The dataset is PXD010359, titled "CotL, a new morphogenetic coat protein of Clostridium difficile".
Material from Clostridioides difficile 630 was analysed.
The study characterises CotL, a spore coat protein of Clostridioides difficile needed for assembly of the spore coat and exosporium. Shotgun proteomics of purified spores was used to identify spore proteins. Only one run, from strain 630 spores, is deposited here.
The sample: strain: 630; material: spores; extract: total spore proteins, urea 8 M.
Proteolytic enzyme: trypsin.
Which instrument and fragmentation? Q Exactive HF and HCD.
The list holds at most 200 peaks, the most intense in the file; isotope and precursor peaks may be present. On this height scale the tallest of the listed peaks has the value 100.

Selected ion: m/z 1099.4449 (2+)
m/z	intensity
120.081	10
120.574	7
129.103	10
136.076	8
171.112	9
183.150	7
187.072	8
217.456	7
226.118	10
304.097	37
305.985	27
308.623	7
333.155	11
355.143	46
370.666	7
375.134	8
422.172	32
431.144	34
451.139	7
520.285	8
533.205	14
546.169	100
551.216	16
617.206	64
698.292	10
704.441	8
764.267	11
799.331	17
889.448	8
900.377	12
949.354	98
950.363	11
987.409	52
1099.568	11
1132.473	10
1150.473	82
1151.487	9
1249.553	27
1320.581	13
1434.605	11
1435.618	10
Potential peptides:
1) C(+39.99)VGMDAFNAVYSTTFEC(+57.02)DK (confidence 70%)
Peak identities: {"120.081": "Imm-F", "129.103": "y(1)-H2O", "136.076": "Imm-Y", "171.112": "int. AV", "187.072": "int. DA", "304.097": "int. GMD", "333.155": "int. AFN", "375.134": "int. GMDA", "422.172": "y(3)", "431.144": "b(4)", "533.205": "y(4)-H2O", "546.169": "b(5)", "551.216": "y(4)", "617.206": "b(6)", "764.267": "b(7)", "799.331": "y(6)", "900.377": "y(7)", "949.354": "b(9)", "950.363": "b(9) M+1", "987.409": "y(8)", "1132.473": "y(9)-H2O", "1150.473": "y(9)", "1249.553": "y(10)", "1320.581": "y(11)"}